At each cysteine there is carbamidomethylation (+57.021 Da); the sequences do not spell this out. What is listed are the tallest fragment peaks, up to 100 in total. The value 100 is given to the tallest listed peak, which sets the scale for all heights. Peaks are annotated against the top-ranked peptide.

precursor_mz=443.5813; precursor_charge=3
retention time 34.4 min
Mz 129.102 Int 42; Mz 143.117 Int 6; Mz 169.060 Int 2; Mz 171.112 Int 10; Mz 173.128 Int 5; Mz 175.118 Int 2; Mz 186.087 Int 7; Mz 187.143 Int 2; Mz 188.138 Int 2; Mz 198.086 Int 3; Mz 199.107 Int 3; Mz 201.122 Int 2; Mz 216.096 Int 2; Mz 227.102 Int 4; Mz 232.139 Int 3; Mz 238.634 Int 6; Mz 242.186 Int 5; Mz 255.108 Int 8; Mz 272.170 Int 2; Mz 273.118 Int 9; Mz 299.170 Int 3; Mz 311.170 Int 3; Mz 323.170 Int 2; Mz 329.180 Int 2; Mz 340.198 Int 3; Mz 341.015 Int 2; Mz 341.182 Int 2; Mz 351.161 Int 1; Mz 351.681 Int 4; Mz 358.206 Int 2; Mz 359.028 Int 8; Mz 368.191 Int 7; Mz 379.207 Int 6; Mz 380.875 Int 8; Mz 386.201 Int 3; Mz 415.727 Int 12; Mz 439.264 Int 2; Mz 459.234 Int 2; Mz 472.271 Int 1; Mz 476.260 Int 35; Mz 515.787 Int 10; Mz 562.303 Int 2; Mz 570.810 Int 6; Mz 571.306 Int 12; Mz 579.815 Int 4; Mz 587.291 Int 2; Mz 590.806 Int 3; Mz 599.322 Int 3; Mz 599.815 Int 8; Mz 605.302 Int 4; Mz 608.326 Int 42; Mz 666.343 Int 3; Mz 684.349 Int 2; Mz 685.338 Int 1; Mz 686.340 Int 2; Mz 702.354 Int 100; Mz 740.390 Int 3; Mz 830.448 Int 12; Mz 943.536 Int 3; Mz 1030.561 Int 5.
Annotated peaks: 702.35 = y6 | 608.33 = y11^2+ | 476.26 = y4 | 830.45 = y7 | 415.73 = y7^2+ | 571.31 = y10-NH3^2+ | 515.79 = y9^2+ | 171.11 = b2 | 273.12 = int. GQS | 599.82 = y11-NH3^2+ | 255.11 = int. GQS-H2O | 368.19 = b4-H2O | 186.09 = int. GQ | 143.12 = a2 | 238.63 = y4^2+ | 570.81 = y10-H2O^2+ | 379.21 = y3 | 242.19 = int. LK | 1030.56 = y9 | 173.13 = int. SL-CO | 579.82 = y10^2+ | 227.10 = int. PE | 351.68 = y6^2+ | 605.30 = y5 | 599.32 = y11-H2O^2+ | 199.11 = int. PE-CO | 943.54 = y8 | 386.20 = b4 | 232.14 = y2 | 299.17 = b3 | 198.09 = int. QS-H2O | 311.17 = int. QSL-H2O | 175.12 = y1 | 459.23 = y4-NH3 | 216.10 = int. QS | 201.12 = int. SL | 587.29 = y5-H2O | 358.21 = a4 | 684.35 = y6-H2O | 329.18 = int. QSL | 472.27 = y8^2+
Leading candidate: LGQSLKPEPFGR
Certainty: secure
Modifications: none | Elemental formula: C60H97N17O17 | Theoretical neutral mass: 1327.7248 Da | Intensity explained: 80% | Bond coverage: 11 of 11 | Protein: Hepatic triacylglycerol lipase (LIPC, P11150) | Protein's organism: Homo sapiens | Neutral mass: 1327.722 Da | Order not shown by the fragments: none

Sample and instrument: This sample is of Homo sapiens origin. The technique used to fragment the peptides was HCD.